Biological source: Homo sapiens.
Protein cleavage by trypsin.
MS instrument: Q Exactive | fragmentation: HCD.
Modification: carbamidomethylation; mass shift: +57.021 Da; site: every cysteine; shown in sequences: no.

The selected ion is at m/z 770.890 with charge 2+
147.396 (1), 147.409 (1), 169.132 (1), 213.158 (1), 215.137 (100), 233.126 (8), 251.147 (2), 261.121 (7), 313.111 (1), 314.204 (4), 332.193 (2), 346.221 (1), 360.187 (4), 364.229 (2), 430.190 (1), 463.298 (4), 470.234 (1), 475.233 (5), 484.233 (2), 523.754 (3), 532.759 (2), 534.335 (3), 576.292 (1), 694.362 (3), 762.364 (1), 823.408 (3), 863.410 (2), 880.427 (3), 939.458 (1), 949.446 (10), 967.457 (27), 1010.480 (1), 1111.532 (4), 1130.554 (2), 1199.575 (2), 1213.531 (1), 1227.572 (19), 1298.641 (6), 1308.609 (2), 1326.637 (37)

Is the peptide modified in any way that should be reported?
No modification to report.

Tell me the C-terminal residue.
Valine (V)

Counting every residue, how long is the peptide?
14 residues long.

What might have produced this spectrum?
HIIVACEGSPYVPV (99%)

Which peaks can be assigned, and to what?
213.16 = IV internal, 215.14 = y2, 233.13 = PY-CO internal, 251.15 = b2, 261.12 = PY internal, 314.20 = y3, 346.22 = b3-H2O, 360.19 = PYV internal, 364.23 = b3, 463.30 = b4, 484.23 = b9^2, 523.75 = b10-H2O^2, 532.76 = b10^2, 534.34 = b5, 694.36 = b6, 823.41 = b7, 880.43 = b8, 939.46 = a9, 949.45 = b9-H2O, 967.46 = b9, 1199.58 = a11, 1227.57 = b11, 1298.64 = a12, 1326.64 = b12